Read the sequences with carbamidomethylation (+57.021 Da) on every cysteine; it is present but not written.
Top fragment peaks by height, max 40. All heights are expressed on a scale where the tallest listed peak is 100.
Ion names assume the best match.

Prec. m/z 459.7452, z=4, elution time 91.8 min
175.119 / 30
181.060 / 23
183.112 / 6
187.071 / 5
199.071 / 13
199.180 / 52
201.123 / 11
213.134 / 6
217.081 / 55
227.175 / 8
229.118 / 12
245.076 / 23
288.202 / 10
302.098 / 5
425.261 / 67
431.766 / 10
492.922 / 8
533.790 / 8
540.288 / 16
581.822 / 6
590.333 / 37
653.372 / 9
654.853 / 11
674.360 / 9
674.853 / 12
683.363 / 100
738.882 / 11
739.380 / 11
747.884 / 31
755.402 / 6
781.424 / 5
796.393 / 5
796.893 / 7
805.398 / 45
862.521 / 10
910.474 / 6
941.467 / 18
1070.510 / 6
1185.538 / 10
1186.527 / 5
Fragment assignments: 175.119 y(1) +R, 288.202 y(2) +I, 425.261 y(3) +H, 213.134 y(3) 2+, 540.288 y(4) +D, 653.372 y(5) +L, 781.424 y(6) +Q, 910.474 y(7) +E, 533.790 y(8) 2+ +R, 590.333 y(9) 2+ +L, 654.853 y(10) 2+ +E, 683.363 y(11) 2+ +G, 747.884 y(12) 2+ +E, 805.398 y(13) 2+ +D, 227.175 b(2) +II, 581.822 y(9)-NH3 2+, 674.360 y(11)-H2O 2+, 674.853 y(11)-NH3 2+, 738.882 y(12)-H2O 2+, 796.393 y(13)-H2O 2+, 199.180 a(2), 187.071 int(EG), 201.123 int(ID-CO), 217.081 int(DE-CO), 229.118 int(ID), 245.076 int(DE), 302.098 int(DEG), 739.380 y(12)-H2O 2+ isotope, 796.893 y(13)-H2O 2+ isotope
Interpretation: IIDEGELREQLDHIR
P(correct): 65%
Competing matches: LIDEGELREQLDHIR (prob. 35%)
Neutral mass: 1834.952 Da

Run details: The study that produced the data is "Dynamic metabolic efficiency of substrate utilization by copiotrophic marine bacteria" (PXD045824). Species listed for the study: Alteromonas macleodii and Ruegeria pomeroyi DSS-3. The peptides come from proteins digested with trypsin. Which instrument? Orbitrap Fusion.